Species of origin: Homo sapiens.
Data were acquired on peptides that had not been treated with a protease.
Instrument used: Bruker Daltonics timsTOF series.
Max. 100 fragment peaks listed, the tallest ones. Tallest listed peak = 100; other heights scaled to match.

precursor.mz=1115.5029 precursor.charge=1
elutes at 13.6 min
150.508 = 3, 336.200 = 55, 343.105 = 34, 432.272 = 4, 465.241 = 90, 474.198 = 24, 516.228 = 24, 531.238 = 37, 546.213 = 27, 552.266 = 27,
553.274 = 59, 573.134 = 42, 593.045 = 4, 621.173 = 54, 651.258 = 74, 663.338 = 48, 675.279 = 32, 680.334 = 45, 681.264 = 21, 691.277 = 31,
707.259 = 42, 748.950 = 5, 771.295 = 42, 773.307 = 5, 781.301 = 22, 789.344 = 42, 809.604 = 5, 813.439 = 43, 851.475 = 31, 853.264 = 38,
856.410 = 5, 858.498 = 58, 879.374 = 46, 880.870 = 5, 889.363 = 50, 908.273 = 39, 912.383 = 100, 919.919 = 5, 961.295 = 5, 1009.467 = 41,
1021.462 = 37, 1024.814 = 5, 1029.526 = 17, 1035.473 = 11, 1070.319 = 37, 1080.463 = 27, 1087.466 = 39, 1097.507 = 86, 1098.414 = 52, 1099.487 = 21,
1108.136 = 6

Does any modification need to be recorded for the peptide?
No modifications to list.

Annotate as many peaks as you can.
y6	651.258
y8	879.374
b3	336.200
b4	465.241
b5	552.266
b6	680.334
y5-H2O	546.213
precursor-H2O	1097.507

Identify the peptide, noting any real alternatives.
HVVESQSGSW
Certainty: 0.99
Alternative assignments: none

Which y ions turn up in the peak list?
y6 and y8.

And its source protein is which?
Vitelline membrane outer layer protein 1 homolog (VMO1, Q7Z5L0), residues 96 to 105.

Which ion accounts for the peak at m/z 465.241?
m/z 465.241 is b4: the first 4 residues (HVVE), charge 1+.